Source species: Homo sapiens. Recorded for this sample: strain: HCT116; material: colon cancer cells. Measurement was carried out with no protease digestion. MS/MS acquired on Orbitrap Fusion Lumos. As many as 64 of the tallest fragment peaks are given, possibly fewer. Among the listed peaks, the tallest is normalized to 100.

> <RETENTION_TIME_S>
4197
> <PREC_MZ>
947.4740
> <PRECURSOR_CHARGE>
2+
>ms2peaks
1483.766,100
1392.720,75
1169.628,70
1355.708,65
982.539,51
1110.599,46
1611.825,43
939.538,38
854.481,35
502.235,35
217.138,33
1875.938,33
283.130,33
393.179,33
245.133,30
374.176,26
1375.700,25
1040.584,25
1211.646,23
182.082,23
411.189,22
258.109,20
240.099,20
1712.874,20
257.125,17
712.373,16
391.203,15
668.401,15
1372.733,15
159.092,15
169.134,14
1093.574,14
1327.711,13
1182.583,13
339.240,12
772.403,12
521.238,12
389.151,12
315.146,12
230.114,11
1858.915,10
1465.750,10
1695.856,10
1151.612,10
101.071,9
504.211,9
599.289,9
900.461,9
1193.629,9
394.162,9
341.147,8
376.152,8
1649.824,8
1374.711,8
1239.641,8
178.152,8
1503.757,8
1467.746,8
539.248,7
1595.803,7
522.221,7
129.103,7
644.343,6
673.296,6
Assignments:
  101.071 Imm-Q
  159.092 Imm-W
  182.082 y1
  217.138 a2
  230.114 int(QT)
  240.099 int(EQ-H2O)
  245.133 b2
  257.125 int(QQ)
  258.109 int(EQ)
  283.130 y2
  315.146 int(WQ)
  339.240 int(PIK)
  374.176 b3
  389.151 int(MEQ)
  393.179 y3-H2O
  394.162 y3-NH3
  411.189 y3
  502.235 b4
  521.238 y4-H2O
  522.221 y4-NH3
  539.248 y4
  599.289 b5
  668.401 int(PIKVTE)
  712.373 b6
  939.538 b8
  1040.584 b9
  1151.612 b10-H2O
  1169.628 b10
  1182.583 y9
  1327.711 a11
  1355.708 b11
  1374.711 y11-H2O
  1375.700 y11-NH3
  1392.720 y11
  1465.750 b12-H2O
  1483.766 b12
  1503.757 y12-NH3
  1611.825 b13
  1649.824 y13
  1695.856 b14-NH3
  1712.874 b14
Likeliest peptide: LMEQPIKVTEWQQTY (confidence 99%)
PTMs: none; Molecular formula: C86H132N20O26S; Calculated mass: 1892.9342 Da; Error: -0.4 ppm; Intensity explained: 73%; From protein: Junction plakoglobin (JUP, P14923); Neutral mass: 1892.933 Da; Residues whose order the peaks leave open: L1-M2, K7-V8